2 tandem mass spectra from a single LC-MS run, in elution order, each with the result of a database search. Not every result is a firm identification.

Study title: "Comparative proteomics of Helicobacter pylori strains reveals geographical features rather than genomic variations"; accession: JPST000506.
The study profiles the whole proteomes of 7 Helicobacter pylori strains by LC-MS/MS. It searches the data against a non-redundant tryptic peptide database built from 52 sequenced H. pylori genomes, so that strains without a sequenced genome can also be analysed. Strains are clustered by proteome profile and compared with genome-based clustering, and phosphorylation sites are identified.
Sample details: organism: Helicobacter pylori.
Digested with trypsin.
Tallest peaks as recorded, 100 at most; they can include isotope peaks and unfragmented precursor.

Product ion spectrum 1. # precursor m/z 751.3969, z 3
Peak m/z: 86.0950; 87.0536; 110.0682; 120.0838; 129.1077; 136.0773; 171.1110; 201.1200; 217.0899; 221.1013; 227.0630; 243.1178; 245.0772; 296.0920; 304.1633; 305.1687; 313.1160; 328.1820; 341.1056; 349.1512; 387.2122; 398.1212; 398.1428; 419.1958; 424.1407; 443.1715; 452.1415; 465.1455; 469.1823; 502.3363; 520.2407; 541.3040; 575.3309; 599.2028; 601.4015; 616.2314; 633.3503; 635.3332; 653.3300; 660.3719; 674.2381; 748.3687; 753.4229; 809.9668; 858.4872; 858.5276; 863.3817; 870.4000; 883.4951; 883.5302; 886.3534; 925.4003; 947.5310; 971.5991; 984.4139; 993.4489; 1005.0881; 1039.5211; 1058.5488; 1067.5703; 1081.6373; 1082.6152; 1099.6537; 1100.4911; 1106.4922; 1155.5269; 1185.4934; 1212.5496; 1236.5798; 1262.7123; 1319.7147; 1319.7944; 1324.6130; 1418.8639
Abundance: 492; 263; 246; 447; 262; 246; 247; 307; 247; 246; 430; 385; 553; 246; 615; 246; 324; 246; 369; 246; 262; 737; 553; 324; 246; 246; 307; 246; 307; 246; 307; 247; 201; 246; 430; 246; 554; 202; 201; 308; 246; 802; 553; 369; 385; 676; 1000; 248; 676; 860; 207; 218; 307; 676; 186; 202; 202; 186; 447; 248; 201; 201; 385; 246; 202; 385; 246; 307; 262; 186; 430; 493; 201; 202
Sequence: EDNGAFLSVGYQIGEAVQKVK
How sure: confident, 99%
Precursor mass error: +9.1 ppm | Share of listed intensity explained: 31% | Specificity: one end was not made by the enzyme
Matched peaks:
- 883.4951: y(16)²⁺
- 971.5991: y(9)
- 245.0772: b(2)
- 753.4229: y(14)²⁺
- 86.0950: imm. L/I
- 120.0838: imm. F
- 227.0630: b(2)-H2O
- 601.4015: y(5)
- 1319.7147: y(12)
- 1099.6537: y(10)
- 341.1056: b(3)-H2O
- 809.9668: y(15)²⁺
- 660.3719: y(12)²⁺
- 947.5310: y(18)²⁺
- 136.0773: imm. Y
- 349.1512: internal-GYQ
- 502.3363: y(4)
- 616.2314: b(6)-H2O
- 1081.6373: y(10)-H2O
- 1082.6152: y(10)-NH3
- 1262.7123: y(11)

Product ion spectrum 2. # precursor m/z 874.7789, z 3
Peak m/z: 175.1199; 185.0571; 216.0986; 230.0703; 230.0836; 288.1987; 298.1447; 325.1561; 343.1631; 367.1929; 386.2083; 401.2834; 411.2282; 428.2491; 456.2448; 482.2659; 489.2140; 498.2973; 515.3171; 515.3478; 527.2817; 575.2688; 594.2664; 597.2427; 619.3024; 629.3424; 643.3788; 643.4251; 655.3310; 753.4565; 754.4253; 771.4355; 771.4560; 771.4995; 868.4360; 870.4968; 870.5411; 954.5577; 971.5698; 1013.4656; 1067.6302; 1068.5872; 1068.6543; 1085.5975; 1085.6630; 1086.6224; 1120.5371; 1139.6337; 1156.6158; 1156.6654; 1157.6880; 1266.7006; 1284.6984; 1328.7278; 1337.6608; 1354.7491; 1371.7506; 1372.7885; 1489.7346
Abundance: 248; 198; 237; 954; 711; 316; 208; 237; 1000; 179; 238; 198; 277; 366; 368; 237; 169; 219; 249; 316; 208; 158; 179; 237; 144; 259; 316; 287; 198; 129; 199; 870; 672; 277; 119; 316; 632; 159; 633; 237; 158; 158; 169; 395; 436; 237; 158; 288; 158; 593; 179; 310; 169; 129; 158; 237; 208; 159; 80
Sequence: NN[+0.9840]ILAQSGSYAMSQANTVQQNILR
How sure: possible, 55%
Could also be: N[+0.9840]NILAQSGSYAMSQANTVQQNILR [possible, 45%]
Matched peaks (first sequence):
- 343.1631: b(3)
- 771.4560: y(6)
- 971.5698: y(8)
- 1156.6654: y(10)
- 1085.5975: y(9)
- 456.2448: b(4)
- 428.2491: a(4)
- 288.1987: y(2)
- 643.3788: y(5)
- 1266.7006: y(11)-H2O
- 1139.6337: y(10)-NH3
- 175.1199: y(1)
- 216.0986: internal-QS
- 325.1561: b(3)-H2O
- 498.2973: y(4)-NH3
- 527.2817: b(5)
- 1371.7506: y(12)
- 754.4253: y(6)-NH3
- 401.2834: y(3)
- 655.3310: b(6)
- 1284.6984: y(11)
- 1068.5872: y(9)-NH3
- 1120.5371: b(11)